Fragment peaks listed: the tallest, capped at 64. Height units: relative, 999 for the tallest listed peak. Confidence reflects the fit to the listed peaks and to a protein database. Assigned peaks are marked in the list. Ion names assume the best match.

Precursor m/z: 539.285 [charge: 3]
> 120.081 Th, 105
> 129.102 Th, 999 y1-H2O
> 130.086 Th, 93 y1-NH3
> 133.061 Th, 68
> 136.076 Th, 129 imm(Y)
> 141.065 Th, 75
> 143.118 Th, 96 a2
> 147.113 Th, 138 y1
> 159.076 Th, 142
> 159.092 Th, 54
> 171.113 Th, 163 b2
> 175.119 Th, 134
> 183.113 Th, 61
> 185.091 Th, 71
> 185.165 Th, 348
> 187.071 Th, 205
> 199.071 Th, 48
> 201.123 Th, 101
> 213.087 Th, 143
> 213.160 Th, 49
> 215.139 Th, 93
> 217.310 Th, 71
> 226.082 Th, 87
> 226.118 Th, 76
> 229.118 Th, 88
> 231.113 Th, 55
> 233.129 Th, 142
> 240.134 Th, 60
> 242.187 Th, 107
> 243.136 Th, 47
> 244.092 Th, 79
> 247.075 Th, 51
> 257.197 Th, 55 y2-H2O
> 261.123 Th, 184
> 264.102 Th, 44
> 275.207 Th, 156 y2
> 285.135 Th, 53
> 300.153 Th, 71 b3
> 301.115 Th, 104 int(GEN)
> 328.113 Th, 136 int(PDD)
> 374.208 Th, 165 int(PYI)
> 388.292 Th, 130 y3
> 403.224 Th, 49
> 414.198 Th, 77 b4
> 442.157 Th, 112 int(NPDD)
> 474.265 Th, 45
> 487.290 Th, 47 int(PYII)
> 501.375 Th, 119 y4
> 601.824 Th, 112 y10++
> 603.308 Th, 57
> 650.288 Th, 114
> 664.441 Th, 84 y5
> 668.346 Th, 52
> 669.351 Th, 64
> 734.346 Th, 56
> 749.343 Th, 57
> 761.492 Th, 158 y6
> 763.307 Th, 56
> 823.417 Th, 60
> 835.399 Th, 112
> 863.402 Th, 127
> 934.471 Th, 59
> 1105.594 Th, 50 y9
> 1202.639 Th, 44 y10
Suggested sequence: LGENPDDNPYIIKK
Confidence in the match: almost certain
Also possible: none close
Modified residues: none
Elemental formula: C72H114N18O24
Theoretical neutral mass: 1614.8253 Da
Precursor neutral mass: 1614.833 Da
Peptide ends: one end was not made by the enzyme
Residues the ladder does not order: L1-G2, D6-N8

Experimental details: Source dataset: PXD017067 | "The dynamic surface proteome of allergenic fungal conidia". Conditions of this sample: organism: Alternaria alternata; material: resting conidia. The peptides result from digestion with trypsin. Acquired on Q Exactive.